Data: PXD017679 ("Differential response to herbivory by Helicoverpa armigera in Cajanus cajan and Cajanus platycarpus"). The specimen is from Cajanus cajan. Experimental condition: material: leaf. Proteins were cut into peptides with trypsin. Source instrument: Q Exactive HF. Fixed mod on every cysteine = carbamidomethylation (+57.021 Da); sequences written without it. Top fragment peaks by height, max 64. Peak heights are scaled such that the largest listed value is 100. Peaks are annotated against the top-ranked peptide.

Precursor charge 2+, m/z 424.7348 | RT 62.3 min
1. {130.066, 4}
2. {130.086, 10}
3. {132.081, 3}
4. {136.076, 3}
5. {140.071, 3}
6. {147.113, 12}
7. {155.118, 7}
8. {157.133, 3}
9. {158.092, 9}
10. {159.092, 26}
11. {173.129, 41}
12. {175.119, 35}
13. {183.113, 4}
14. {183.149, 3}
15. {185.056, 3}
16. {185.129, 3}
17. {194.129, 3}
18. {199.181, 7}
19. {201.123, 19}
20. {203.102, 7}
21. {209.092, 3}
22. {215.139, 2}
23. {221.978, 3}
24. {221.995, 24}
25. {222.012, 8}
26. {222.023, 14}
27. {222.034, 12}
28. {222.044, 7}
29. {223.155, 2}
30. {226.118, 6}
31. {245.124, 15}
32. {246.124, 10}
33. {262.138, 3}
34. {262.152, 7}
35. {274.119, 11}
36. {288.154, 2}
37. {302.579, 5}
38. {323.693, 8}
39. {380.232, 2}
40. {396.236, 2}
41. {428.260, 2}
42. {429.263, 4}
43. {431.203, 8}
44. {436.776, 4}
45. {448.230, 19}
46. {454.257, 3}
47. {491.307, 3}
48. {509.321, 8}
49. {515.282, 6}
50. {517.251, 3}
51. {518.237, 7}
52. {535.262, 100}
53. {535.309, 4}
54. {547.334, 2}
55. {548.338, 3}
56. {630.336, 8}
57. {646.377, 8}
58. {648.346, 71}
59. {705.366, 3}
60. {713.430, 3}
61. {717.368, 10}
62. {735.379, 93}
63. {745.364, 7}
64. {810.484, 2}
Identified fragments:
158.092	y1-NH3
159.092	imm. W
173.129	a2
175.119	y1
183.113	b2-H2O
201.123	b2
245.124	y2-NH3
246.124	internal SW-CO
262.152	y2
274.119	internal SW
288.154	internal SIS
431.203	y3-NH3
448.230	y3
517.251	y4-H2O
518.237	y4-NH3
535.262	y4
630.336	y5-H2O
648.346	y5
717.368	y6-H2O
735.379	y6
Interpretation: LSISWSR
Conf.: very high
Molecular formula: C38H61N11O11
Matched intensity: 68%
Cleavages seen: 6 of 6
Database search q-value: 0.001
Protein's organism: Cajanus cajan